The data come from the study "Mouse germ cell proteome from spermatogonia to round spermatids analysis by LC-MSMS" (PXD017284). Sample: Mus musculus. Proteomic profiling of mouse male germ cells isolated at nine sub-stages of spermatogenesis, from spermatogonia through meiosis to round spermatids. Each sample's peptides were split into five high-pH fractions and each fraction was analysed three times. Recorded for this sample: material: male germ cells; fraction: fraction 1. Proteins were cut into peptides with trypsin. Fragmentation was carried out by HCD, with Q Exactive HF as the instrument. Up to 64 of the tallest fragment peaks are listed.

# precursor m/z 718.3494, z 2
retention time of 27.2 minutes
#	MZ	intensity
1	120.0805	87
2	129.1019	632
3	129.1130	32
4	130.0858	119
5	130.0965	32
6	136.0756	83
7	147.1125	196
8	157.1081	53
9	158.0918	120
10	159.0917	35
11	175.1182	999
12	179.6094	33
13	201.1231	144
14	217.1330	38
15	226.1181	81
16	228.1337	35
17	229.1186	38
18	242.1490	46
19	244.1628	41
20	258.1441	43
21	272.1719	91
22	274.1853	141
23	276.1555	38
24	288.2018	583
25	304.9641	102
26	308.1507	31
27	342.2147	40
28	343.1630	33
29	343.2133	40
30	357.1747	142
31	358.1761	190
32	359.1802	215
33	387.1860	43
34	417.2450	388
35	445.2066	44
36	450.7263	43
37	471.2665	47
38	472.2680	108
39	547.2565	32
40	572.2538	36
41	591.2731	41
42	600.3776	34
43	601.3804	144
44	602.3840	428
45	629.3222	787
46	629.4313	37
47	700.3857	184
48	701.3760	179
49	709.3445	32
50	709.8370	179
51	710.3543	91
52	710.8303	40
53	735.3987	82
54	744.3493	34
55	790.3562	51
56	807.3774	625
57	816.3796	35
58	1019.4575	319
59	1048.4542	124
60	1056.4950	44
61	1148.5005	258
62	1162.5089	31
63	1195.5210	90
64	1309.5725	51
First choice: KFMERDPDELR (prob. 0.99)
Calculated mass: 1434.6925 Da
Mass error: -5.8 ppm
Backbone bonds with an ion: 6 of 10
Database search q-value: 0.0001
Neutral mass: 1434.684 Da
Residues the ladder does not order: K1-E4, P7-D8
Ions assigned:
120.08	immonium F
129.11	immonium R
157.11	y1-H2O
158.09	y1-NH3
175.12	y1
288.20	y2
417.25	y3
450.73	y7++
572.25	y9-NH3++
629.32	y5
709.34	precursor-H2O++
709.84	precursor-NH3++
744.35	y6
790.36	b6-NH3
807.38	b6
1019.46	b8
1148.50	b9